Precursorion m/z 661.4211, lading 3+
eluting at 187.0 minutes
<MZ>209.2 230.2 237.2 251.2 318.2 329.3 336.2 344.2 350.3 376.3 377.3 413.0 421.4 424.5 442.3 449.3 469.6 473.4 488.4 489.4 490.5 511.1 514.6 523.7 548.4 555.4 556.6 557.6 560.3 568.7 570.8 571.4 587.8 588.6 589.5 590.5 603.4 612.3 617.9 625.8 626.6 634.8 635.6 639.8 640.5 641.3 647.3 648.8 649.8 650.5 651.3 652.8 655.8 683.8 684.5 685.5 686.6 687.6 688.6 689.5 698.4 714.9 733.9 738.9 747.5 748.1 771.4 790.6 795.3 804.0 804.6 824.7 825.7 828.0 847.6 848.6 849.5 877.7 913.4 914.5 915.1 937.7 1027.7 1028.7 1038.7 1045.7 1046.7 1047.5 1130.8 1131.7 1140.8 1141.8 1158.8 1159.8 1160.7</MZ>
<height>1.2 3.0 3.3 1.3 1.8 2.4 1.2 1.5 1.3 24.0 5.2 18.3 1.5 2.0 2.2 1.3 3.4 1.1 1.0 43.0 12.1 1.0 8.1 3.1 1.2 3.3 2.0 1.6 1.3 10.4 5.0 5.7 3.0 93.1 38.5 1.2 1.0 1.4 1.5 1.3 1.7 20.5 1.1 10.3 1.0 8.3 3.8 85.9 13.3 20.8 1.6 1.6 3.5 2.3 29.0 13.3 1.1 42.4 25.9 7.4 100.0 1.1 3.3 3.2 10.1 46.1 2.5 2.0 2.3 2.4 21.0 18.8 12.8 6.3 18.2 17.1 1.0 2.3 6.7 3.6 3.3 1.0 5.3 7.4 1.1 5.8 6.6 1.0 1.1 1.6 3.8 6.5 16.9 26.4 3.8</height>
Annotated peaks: 376.3 [y1 +K[TMT6plex]], 489.4 [y2 +L], 588.6 [y3 +V], 687.6 [y4 +V], 824.7 [y5 +H], 413.0 [y5^2+], 937.7 [y6 +L], 469.6 [y6^2+], 1038.7 [y7 +T], 568.7 [y8^2+ +P], 329.3 [b1 +[TMT6plex]-V], 442.3 [b2 +I], 555.4 [b3 +I], 684.5 [b4 +E], 847.6 [b5 +Y], 1045.7 [b7 +PT], 1158.8 [b8 +L], 648.8 [b9^2+ +H], 698.4 [b10^2+ +V], 747.5 [b11^2+ +V], 804.0 [b12^2+ +L], 1027.7 [b7-H2O], 1140.8 [b8-H2O], 639.8 [b9-H2O^2+], 514.6 [b7-H2O^2+ or y11^3+], 377.3 [y1 M+1], 490.5 [y2 M+1], 589.5 [y3 M+1], 685.5 [b4 M+1], 825.7 [y5 M+1]
Assignment: [TMT6plex]-VIIEYPTLHVVLK[TMT6plex]
P(correct): 99%
Chemical formula: C90[13C]8H162N18[15N]2O22
Calculated monoisotopic mass: 1981.2382 Da
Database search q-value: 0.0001
Residues whose order the peaks leave open: none

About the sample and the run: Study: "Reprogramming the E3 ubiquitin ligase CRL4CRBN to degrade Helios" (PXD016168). This sample is of Homo sapiens origin. Recorded for this sample: run type: fraction series; strain: Jurkat; material: cells; health: T-cell acute lymphoblastic leukemia cell line; time: 4 hours; tmt channels: vehicle (DMSO) x3, ALV1 1 µM, ALV2 1 µM; fraction: 17. enzyme=trypsin. Mass spectrometer: Orbitrap Fusion Lumos. Fragmentation method: CID. Fragments were measured at unit resolution, so match them within 0.5 m/z.